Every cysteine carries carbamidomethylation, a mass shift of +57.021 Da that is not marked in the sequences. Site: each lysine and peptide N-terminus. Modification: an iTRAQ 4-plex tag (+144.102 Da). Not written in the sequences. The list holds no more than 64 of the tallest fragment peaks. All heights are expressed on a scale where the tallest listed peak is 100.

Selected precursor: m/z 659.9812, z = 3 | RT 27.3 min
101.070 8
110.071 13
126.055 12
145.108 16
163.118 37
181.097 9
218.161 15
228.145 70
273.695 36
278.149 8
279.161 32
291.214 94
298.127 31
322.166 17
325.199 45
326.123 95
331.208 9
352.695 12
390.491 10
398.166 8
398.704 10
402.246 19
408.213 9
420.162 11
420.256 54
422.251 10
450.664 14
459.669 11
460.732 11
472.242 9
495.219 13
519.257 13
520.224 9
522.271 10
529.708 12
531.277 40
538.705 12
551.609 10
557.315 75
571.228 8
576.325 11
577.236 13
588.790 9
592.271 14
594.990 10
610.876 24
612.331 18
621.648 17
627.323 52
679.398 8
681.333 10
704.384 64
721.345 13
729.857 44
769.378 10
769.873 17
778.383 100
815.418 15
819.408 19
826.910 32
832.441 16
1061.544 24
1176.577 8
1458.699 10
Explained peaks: y1 +K 291.21; y2 +E 420.26; y3 +H 557.32; y3^2 279.16; y4 +F 704.38; y4^2 352.70; y5 +Q 832.44; y7 +TQ 1061.54; y7^2 531.28; y8 +D 1176.58; y8^2 588.79; y10^2 +GQ 681.33; y11 +P 1458.70; y11^2 729.86; y12^2 +P 778.38; y12^3 519.26; y13^2 +P 826.91; y13^3 551.61; b1 +T(ph) 326.12; b3 +PP 520.22; y2-H2O 402.25; y5-NH3 815.42; y5-NH3^2 408.21; y6-NH3^2 472.24; y7-H2O^2 522.27; y11-NH3^2 721.35; y12-H2O^2 769.38; y12-NH3^2 769.87; b2-H3PO4 325.20; b3-H3PO4 422.25; b5-H3PO4 576.33; b7-H3PO4 819.41; a1 298.13; prec-H3PO4^3 627.32; int PGQD 398.17; int PPGQD 495.22; int PPPGQD 592.27; immonium Q 101.07; immonium H 110.07; tag ion 145.11
Leading candidate: T(ph)PPPGQDTQQFHEK
Confidence: very high, 99%
Mods: phosphorylation on T1
Chemical formula: C78[13C]6H129N22[15N]2O29P
Precursor error: -1.0 ppm
Bond coverage: 11 of 13
Protein match: A-kinase anchor protein 13 (AKAP13, Q12802)
Location: 953-966

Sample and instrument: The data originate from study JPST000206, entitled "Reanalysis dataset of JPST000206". The origin of the sample is Homo sapiens. IMAC phosphopeptide enrichment, iTRAQ labelling (metastatic 116/117, parent 114/115), SCX fractionation, reversed-phase LC-MS/MS on LTQ Orbitrap Velos with HCD or CID fragmentation. Recorded for this sample: strain: HCT116; material: cells; extract: IMAC phosphopeptide enrichment; itraq mix: metastatic clone (116, 117) and non-metastatic parent clone (114, 115). Cleaved with trypsin. Spectra were acquired on LTQ Orbitrap Velos.